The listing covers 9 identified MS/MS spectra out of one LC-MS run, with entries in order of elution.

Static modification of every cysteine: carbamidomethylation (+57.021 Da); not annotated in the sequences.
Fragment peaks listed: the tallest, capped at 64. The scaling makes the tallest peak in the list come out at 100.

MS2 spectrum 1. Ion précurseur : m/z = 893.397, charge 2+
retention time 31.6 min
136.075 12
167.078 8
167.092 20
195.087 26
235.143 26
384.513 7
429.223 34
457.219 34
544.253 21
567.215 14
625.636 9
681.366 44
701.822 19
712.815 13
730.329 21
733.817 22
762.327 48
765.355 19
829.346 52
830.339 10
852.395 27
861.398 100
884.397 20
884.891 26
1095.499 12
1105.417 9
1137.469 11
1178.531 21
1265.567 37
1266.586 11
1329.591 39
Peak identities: y5 (681.366); y9 (1095.499); y11 +SM[+15.9949] (1329.591); y12++ +H (733.817); y13++ +G (762.327); b4 (457.219); b5 +S (544.253); b10 (1105.417); y11-CH4SO (1265.567); y12-CH4SO++ (701.822); y13-CH4SO++ (730.329); b8-CH4SO (829.346); a2 (235.143); a4 (429.223); precursor-CH4SO++ (861.398); precursor-H2O++ (884.397); precursor-NH3++ (884.891); int(GH-CO) (167.092); int(GH) (195.087); immonium Y (136.075)
Likeliest peptide: YVGHSM[+15.9949]SDPDSQYRK
ID confidence: strong
Mods: oxidation on M6; Molecular formula: C75H112N22O27S

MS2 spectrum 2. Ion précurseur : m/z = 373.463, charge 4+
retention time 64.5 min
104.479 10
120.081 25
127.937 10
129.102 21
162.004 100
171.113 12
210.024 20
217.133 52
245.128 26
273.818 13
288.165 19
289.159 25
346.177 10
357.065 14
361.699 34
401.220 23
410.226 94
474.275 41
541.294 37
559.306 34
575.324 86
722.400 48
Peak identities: y3 +GGR (289.159); y5 +GK (474.275); y6 +T (575.324); y6++ (288.165); y7 +F (722.400); y7++ (361.699); y8++ +P (410.226); y8+++ (273.818); b5 (559.306); y8-H2O++ (401.220); b5-H2O (541.294); int(PF-CO) (217.133); int(PF) (245.128); immonium F (120.081)
Likeliest peptide: KTLESLPFTGKGGR
ID confidence: strong
Mods: none; Molecular formula: C66H111N19O20

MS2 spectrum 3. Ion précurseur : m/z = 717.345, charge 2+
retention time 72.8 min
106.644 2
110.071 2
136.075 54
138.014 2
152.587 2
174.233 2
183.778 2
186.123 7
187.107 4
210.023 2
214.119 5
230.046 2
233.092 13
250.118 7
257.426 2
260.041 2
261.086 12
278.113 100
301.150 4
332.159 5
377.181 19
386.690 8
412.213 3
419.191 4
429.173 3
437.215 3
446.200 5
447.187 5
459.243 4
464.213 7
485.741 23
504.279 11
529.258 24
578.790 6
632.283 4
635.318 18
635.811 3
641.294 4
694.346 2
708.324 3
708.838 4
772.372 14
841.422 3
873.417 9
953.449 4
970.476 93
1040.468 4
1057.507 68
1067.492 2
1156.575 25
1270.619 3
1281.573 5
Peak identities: y4 (504.279); y5 +M (635.318); y6 +H (772.372); y6++ (386.690); y7 +T (873.417); y7++ (437.215); y8 +P (970.476); y8++ (485.741); y9 +S (1057.507); y9++ (529.258); y10 +V (1156.575); y10++ (578.790); y11 +N (1270.619); y11++ (635.811); b2 +YN (278.113); b3 +V (377.181); b4 +S (464.213); y8-NH3 (953.449); b2-NH3 (261.086); b4-H2O (446.200); b4-NH3 (447.187); a2 (250.118); int(NV-CO) (186.123); int(VS) (187.107); int(NV) (214.119); int(NVS) (301.150); immonium H (110.071); immonium Y (136.075)
Likeliest peptide: YNVSPTHMSLRE
ID confidence: very strong
Mods: none; Molecular formula: C61H96N18O20S

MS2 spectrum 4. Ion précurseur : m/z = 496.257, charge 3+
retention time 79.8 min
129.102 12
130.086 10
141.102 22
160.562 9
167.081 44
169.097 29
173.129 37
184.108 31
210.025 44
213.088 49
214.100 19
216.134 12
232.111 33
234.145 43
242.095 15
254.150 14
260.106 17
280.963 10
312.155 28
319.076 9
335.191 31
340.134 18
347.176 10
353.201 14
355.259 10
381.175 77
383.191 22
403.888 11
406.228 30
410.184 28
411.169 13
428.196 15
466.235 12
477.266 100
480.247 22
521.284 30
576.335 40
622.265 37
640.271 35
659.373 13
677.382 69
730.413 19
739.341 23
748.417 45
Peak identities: y2 +SK (234.145); y3 +T (335.191); y4 +A (406.228); y5 +A (477.266); y6 +V (576.335); y7 +T (677.382); y8 +A (748.417); b2 +QM (260.106); b4 +PA (428.196); b6 +PD (640.271); b7 +V (739.341); y1-H2O (129.102); y1-NH3 (130.086); y2-H2O (216.134); y7-H2O (659.373); y8-H2O (730.413); y11-H2O++ (521.284); b2-H2O (242.095); b3-NH3 (340.134); b4-H2O (410.184); b4-NH3 (411.169); b6-H2O (622.265); a2 (232.111); int(PA-CO) (141.102); int(PA) (169.097); int(PD) (213.088); int(PDV) (312.155); int(PAPD) (381.175); int(APDV) (383.191); int(PAPDV) (480.247)
Likeliest peptide: QMPAPDVATVAATSK
ID confidence: very strong
Mods: none; Molecular formula: C63H107N17O22S

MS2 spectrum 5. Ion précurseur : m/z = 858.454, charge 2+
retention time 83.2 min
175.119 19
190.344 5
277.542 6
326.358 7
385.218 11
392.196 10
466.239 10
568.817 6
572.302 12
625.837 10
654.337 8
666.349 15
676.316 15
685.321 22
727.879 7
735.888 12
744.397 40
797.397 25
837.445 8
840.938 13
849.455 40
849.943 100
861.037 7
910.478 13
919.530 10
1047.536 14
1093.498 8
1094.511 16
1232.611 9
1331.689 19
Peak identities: y1 +R (175.119); y4 +GFS (466.239); y7 +SMI (797.397); y8 +I (910.478); y9 +H (1047.536); y11 +GQ (1232.611); y12 +V (1331.689); y12++ (666.349); y13++ +R (744.397); b3 +VER (385.218); b11++ (625.837); b12++ +G (654.337); b13++ +F (727.879); y3-NH3 (392.196); y13-NH3++ (735.888); precursor-H2O++ (849.455); precursor-NH3++ (849.943)
Likeliest peptide: VERVGQHISMIGFSR
ID confidence: very strong
Mods: none; Molecular formula: C74H122N24O21S

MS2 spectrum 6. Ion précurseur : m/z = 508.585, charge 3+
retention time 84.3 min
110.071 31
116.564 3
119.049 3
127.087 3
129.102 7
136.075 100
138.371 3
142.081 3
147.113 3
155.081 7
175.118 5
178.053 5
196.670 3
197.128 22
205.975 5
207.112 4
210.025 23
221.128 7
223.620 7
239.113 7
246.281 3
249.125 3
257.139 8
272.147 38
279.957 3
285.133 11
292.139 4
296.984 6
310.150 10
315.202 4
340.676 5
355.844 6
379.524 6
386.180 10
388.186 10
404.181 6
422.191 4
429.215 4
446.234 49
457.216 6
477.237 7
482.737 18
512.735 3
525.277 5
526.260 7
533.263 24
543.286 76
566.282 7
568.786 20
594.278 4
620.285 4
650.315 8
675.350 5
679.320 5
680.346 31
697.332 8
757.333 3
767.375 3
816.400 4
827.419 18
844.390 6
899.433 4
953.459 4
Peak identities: y1 +R (175.118); y4 +PSS (446.234); y4++ (223.620); y5 +P (543.286); y5++ (272.147); y6 +H (680.346); y6++ (340.676); y7 +F (827.419); y8++ +H (482.737); y9++ +T (533.263); y10++ +A (568.786); y10+++ (379.524); y11++ +Y (650.315); b3 +[-17.0265]-QLY (388.186); b6 +ATH (697.332); b7 +F (844.390); y5-H2O (525.277); y5-NH3 (526.260); b2-H2O (207.112); b6-H2O (679.320); a2 (197.128); a7 (816.400); int(TH) (239.113); int(HF-CO) (257.139); int(HF) (285.133); int(ATH-H2O) (292.139); int(ATH) (310.150); int(THF) (386.180); int(HFH) (422.191); int(ATHF) (457.216); immonium H (110.071); immonium Y (136.075)
Likeliest peptide: [-17.0265]-QLYATHFHPPSSR
ID confidence: very strong
Mods: cyclisation to pyroglutamate on the N-terminus; Molecular formula: C70H98N20O19

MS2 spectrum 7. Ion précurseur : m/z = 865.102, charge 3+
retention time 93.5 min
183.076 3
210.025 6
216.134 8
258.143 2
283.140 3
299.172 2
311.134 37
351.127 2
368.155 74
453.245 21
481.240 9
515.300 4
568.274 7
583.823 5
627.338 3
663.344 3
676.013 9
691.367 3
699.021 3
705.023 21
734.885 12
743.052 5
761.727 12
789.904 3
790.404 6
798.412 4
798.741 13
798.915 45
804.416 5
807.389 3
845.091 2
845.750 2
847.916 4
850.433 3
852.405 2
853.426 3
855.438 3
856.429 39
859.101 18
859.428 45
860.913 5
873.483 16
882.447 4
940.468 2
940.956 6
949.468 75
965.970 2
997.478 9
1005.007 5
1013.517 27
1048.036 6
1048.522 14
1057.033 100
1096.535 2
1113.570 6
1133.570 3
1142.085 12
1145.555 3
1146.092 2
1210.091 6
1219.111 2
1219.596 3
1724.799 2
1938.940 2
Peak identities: y5 (663.344); y7 +PL (873.483); y8++ +R (515.300); y9++ +H (583.823); y10++ +S (627.338); y11++ +Q (691.367); y12++ +S (734.885); y13++ +Q (798.915); y14++ +D (856.429); y15++ +W (949.468); y16++ +K (1013.517); y17++ +S (1057.033); y18++ +I (1113.570); y19++ +G (1142.085); y19+++ (761.727); y20+++ +Q (804.416); b2 +[-17.0265]-QA (183.076); b3 +Q (311.134); b4 +G (368.155); b5 +I (481.240); b6 +S (568.274); b8 +KW (882.447); b9 +D (997.478); b15++ (860.913); b17++ +PL (965.970); b21++ (1210.091); y13-H2O++ (789.904); y13-NH3++ (790.404); y14-NH3++ (847.916); y15-H2O++ (940.468); y15-NH3++ (940.956); y16-NH3++ (1005.007); y17-H2O++ (1048.036); y17-NH3++ (1048.522); y19-NH3++ (1133.570); b4-NH3 (351.127); b15-NH3++ (852.405); a3 (283.140); a5 (453.245); precursor-H2O+++ (859.101); precursor-NH3+++ (859.428); int(SK) (216.134); int(GIS) (258.143); int(QGI) (299.172)
Likeliest peptide: [-17.0265]-QAQGISKWDQSQSHRPLPYVER
ID confidence: very strong
Mods: cyclisation to pyroglutamate on the N-terminus; Molecular formula: C114H173N35O35

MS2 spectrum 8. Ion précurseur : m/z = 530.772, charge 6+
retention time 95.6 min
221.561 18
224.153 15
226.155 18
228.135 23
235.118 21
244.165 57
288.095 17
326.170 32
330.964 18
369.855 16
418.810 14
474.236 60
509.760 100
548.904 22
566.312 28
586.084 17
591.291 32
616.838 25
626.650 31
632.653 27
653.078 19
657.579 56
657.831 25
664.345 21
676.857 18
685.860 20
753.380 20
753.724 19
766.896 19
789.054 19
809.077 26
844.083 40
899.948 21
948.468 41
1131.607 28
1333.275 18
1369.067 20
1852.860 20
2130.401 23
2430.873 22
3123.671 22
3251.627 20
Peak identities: y2 +PK (244.165); y10 (1131.607); y10++ (566.312); y11++ +T (616.838); y13++ +YH (766.896); y15++ +HE (899.948); y16++ +P (948.468); y16+++ (632.653); y19+++ +SKF (753.380); y22+++ +SNA (844.083); b2 +NI (228.135); y2-H2O (226.155); y12-NH3++ (676.857); int(IPD) (326.170)
Likeliest peptide: NIPDLPSNASKFPHEYHTPTSRFPTTPK
ID confidence: strong
Mods: none; Molecular formula: C144H215N39O43

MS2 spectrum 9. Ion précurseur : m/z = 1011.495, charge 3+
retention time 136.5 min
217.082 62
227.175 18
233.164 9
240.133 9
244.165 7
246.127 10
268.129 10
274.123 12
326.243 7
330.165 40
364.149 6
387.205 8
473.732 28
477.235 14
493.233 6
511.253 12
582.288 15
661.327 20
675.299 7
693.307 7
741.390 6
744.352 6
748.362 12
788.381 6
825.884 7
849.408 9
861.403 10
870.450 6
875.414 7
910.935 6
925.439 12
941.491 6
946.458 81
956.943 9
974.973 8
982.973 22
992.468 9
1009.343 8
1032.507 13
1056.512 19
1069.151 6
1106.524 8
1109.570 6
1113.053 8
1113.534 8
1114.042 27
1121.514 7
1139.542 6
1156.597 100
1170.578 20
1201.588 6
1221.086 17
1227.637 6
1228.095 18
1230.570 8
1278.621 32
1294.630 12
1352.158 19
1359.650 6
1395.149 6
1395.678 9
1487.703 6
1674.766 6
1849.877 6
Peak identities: y2 +KP (244.165); y17++ (982.973); y18++ +V (1032.507); y19++ +Y (1114.042); y20++ +I (1170.578); y21++ +D (1228.095); y22++ +T (1278.621); y23++ +F (1352.158); b2 +SE (217.082); b3 +L (330.165); b4 +F (477.235); b6 +TD (693.307); b14 (1674.766); b24++ (1395.149); b6-H2O (675.299); b7-H2O (788.381); int(FTD) (364.149)
Likeliest peptide: SELFTDIYVGEQYEHRTTQGTVYAKP
ID confidence: strong
Mods: none; Molecular formula: C136H202N34O45

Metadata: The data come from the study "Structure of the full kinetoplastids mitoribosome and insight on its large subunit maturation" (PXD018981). The study's record names Leishmania tarentolae and Trypanosoma cruzi cruzi. Cryo-EM study of mitoribosomes purified from the kinetoplastid parasites Leishmania tarentolae and Trypanosoma cruzi. Proteomics of the purified mitoribosome samples identifies their protein composition. The two species are analysed separately, without a treatment comparison. Peptides were generated by digestion with trypsin. MS/MS acquired on Q Exactive.